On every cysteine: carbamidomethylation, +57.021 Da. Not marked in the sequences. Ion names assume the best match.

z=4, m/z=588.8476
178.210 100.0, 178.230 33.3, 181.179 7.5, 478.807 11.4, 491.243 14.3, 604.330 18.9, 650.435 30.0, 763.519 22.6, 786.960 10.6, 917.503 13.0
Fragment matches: 491.243 -> y4, 604.330 -> y5 +L, 650.435 -> b6, 763.519 -> b7 +L
Possible sequences:
1. LRPLGLLVAMK[GG]ESLLLSEQK (confidence 0.60)
Neutral mass: 2351.361 Da

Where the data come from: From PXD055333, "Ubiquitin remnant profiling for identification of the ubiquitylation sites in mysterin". In terms of species, the sample is from Homo sapiens. The sample: strain: HEK293T; material: cells; genotype: mysterin RING finger and RZ finger mutant (H4014N/H4509A) overexpression; extract: K-ε-GG ubiquitin remnant peptide enrichment. The digest was prepared with trypsin. Spectra were recorded on Orbitrap Fusion Lumos using HCD fragmentation.